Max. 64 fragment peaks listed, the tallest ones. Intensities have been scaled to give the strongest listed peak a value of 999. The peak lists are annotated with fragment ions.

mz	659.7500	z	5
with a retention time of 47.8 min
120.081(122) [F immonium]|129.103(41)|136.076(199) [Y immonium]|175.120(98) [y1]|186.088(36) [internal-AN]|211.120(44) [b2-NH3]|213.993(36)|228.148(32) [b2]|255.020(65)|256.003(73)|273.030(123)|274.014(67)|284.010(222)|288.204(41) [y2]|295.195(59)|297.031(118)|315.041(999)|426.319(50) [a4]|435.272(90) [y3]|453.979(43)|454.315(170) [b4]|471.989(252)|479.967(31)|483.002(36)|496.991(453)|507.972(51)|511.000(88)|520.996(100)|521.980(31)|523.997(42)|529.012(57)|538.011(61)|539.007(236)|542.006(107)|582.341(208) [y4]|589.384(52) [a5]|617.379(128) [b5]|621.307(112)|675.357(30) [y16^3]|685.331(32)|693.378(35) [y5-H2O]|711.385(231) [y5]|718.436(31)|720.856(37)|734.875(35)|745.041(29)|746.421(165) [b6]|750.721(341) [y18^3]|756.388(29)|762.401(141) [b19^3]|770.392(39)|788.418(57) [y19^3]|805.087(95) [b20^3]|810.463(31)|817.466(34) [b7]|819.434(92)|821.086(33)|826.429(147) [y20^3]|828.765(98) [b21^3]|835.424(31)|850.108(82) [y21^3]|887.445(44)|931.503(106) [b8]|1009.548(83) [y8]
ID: ARLLYEANLPENFRRPQTDQAVEFFIR with an M+1 precursor
Posterior probability: 65%
Alternatives: ARLLYEANLPEN(deam)FRRPQTDQAVEFFIR, probability 10%; ARLLYEANLPENFRRPQ(deam)TDQAVEFFIR, probability 10%
Protein: Stromal membrane-associated protein 1 (SMAP1, Q8IYB5) | Protein positions: 94-120 | Species: Homo sapiens

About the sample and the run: Biological source: Homo sapiens. The protease here was trypsin. How were the ions fragmented? By HCD.